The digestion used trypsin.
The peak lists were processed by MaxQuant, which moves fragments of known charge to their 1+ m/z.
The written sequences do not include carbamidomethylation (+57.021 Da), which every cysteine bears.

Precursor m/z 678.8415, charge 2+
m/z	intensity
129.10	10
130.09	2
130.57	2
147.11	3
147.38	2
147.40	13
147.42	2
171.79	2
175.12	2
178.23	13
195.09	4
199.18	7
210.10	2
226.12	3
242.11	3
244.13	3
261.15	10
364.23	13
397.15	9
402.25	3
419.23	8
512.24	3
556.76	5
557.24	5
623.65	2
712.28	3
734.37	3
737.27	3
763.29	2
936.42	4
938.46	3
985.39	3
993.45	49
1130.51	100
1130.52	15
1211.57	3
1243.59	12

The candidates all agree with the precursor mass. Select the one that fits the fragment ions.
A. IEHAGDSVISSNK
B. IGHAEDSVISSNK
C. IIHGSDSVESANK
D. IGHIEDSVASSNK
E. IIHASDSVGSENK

Chosen: C (IIHGSDSVESANK). Matched b and y ions by option: 3 for A, 3 for B, 10 for C, 4 for D and 6 for E.

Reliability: confident
Labelled peaks:
m/z 129.10: y1-H2O
m/z 130.09: y1-NH3
m/z 147.11: y1
m/z 195.09: int(HG)
m/z 199.18: a2
m/z 244.13: y2-NH3
m/z 261.15: y2
m/z 364.23: b3
m/z 397.15: int(HGSD)
m/z 419.23: y4
m/z 557.24: y11-NH3^2+
m/z 734.37: y7
m/z 936.42: y9
m/z 938.46: b9
m/z 993.45: y10
m/z 1130.51: y11
m/z 1243.59: y12